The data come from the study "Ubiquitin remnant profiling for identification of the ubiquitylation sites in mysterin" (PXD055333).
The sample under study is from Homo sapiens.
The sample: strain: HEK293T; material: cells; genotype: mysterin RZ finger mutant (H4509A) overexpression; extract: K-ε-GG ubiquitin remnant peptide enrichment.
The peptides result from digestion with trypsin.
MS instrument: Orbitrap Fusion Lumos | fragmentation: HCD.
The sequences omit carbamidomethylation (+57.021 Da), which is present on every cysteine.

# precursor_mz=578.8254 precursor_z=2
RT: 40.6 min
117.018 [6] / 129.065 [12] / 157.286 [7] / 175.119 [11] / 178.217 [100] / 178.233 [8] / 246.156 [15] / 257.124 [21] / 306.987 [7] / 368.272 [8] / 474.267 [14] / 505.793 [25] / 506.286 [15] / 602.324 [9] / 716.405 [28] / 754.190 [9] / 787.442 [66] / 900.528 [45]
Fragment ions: 129.065 -> b2; 175.119 -> y1; 246.156 -> y2; 257.124 -> b3; 474.267 -> y4; 505.793 -> y8-H2O^2+; 506.286 -> y8-NH3^2+; 716.405 -> y5; 787.442 -> y6; 900.528 -> y7
Top candidate: GAQLAK[+114.0429]DIAR
Conf.: very high, 99%
Mods: a diglycine remnant of ubiquitin on K6 | Calculated monoisotopic mass: 1155.6360 Da | Precursor mass error: +0.2 ppm | Intensity explained: 62% | Protein match: U2 small nuclear ribonucleoprotein A' (SNRPA1, P09661) | Residues: 167-176 | Organism: Homo sapiens | Precursor neutral mass: 1155.636 Da | Order not fixed by the main ion series: G1-A2, D7-I8